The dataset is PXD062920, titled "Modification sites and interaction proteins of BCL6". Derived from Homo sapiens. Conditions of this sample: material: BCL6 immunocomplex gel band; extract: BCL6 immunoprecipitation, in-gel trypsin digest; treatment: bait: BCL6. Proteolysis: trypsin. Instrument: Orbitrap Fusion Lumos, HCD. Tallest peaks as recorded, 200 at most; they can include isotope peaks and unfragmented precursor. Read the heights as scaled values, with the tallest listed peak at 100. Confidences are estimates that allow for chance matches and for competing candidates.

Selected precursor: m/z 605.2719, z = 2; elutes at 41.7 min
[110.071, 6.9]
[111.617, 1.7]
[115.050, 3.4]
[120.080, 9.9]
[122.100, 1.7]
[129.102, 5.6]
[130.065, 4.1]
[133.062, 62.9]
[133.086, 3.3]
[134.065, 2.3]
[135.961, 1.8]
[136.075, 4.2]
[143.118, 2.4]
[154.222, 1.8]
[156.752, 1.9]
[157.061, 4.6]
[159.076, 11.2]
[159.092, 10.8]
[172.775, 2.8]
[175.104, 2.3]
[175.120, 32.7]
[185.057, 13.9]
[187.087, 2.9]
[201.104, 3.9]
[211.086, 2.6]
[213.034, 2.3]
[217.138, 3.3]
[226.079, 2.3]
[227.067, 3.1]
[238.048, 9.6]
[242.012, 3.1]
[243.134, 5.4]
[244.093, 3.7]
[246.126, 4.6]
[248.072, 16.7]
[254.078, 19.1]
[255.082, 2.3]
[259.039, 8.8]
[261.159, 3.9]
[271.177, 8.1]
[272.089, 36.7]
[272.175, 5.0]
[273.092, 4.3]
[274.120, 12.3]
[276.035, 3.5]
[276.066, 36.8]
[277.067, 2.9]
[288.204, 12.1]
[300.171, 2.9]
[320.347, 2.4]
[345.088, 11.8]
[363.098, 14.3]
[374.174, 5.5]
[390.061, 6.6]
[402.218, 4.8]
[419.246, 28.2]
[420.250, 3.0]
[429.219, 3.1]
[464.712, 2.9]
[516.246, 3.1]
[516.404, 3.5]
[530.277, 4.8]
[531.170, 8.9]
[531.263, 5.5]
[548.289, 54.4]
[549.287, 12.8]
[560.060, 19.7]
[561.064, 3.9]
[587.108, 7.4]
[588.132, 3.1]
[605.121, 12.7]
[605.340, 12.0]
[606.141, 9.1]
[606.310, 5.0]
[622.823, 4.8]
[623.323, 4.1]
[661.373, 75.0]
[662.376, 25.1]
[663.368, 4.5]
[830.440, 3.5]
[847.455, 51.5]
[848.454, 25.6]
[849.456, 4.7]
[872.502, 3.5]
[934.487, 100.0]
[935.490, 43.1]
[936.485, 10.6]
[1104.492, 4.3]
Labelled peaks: 159.09 [imm W] | 175.12 [y1] | 243.13 [IE internal] | 246.13 [SW-28 internal] | 248.07 [a2] | 271.18 [y2-17] | 272.18 [WI-28 internal] | 274.12 [SW internal] | 276.07 [b2] | 277.07 [b2 isotope] | 288.20 [y2] | 300.17 [WI internal] | 345.09 [b3-18] | 363.10 [b3] | 374.17 [IEM internal] | 402.22 [y3-17] | 419.25 [y3] | 420.25 [y3 isotope] | 516.25 [SWIE internal] | 530.28 [y4-18] | 531.17 [b4-18] | 531.26 [y4-17] | 548.29 [y4] | 661.37 [y5] | 662.38 [y5 isotope] | 847.46 [y6] | 848.45 [y6 isotope] | 849.46 [y6 2nd isotope] | 934.49 [y7] | 935.49 [y7 isotope] | 936.49 [y7 2nd isotope]
Candidate peptides:
1. DC(+57.02)SWIEMIR: high, 99%
Molecular formula: C51H80N14O16S2
Monoisotopic mass: 1208.5318 Da
Precursor mass error: -2.1 ppm
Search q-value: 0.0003
Observed mass: 1208.529 Da
Residues whose order the peaks leave open: D1-C2